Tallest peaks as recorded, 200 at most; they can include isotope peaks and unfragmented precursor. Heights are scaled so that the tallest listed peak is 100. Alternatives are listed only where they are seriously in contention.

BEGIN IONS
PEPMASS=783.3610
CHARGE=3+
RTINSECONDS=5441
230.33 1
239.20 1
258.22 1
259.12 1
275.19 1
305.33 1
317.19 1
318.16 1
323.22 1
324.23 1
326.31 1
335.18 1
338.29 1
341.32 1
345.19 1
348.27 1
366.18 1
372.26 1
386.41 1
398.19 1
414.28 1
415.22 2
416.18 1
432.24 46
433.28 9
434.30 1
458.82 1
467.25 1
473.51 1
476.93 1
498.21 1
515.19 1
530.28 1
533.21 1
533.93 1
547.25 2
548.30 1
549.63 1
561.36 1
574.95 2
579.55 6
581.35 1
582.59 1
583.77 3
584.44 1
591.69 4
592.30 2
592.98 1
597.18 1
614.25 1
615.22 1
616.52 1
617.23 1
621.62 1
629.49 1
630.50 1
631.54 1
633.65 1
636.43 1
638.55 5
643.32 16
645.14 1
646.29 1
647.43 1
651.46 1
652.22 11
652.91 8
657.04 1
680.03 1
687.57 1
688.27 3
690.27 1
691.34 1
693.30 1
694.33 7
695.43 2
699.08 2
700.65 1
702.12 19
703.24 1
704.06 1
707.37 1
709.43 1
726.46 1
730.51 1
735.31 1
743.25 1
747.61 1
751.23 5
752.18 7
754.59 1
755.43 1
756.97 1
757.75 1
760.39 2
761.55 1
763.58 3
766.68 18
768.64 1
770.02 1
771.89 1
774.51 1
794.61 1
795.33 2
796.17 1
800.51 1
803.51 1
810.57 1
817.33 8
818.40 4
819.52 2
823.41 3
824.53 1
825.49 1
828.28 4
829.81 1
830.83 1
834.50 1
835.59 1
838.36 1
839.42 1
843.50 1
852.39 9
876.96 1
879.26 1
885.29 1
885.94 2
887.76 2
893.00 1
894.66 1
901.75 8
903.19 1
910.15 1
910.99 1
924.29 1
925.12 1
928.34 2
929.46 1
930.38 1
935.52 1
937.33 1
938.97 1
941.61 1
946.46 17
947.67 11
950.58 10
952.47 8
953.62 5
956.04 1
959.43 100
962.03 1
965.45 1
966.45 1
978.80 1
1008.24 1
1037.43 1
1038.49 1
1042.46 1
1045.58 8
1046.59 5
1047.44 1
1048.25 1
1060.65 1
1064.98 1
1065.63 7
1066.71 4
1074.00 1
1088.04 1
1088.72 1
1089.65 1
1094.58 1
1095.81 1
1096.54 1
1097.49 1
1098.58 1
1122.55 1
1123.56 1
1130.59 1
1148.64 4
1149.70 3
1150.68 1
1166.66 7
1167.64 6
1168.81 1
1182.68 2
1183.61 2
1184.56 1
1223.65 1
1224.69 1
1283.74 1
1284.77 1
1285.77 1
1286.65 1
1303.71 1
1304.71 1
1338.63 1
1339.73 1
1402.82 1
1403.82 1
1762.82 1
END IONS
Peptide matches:
* (+229.16)-SFDDEEITHVEGNVDPC(+57.02)R [99%]
Molecular formula: C95[13C]4H151N26[15N]O37S
Calculated mass: 2347.0589 Da
Precursor error: +0.9 ppm
Explained intensity: 70%
Cleavages seen: 11 of 17
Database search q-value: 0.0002
Organism: Paratrimastix pyriformis
Residues whose order the peaks leave open: S1-D3, G12-V14, P16-R18
Peak annotations:
415.22,y3-NH3
416.18,y3-NH3 13C
432.24,y3
433.28,y3 13C
547.25,y4
548.30,y4 13C
579.55,b3
591.69,y10^2+
643.32,b9-H2O^2+
652.22,b9^2+
694.33,b4
695.43,b4 13C
702.12,b10^2+
763.58,y13^2+
766.68,b11^2+
817.33,y7
818.40,y7 13C
823.41,b5
824.53,b5 13C
828.28,y14^2+
901.75,b14^2+
946.46,y8
952.47,b6
953.62,b6 13C
959.43,b15^2+
1045.58,y9
1046.59,y9 13C
1065.63,b7
1066.71,b7 13C
1148.64,b8-H2O
1149.70,b8-H2O 13C
1166.66,b8
1167.64,b8 13C
1182.68,y10
1183.61,y10 13C

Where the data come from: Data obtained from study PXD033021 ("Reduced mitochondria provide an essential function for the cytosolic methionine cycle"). Sample from Paratrimastix pyriformis. Sample details: material: cells; tmt channels: differential centrifugation subcellular fractions (LOPIT). Digestion protease: trypsin. Fragmentation was carried out by CID, with Orbitrap Fusion as the instrument. Expect fragment mass errors of up to 0.5 m/z.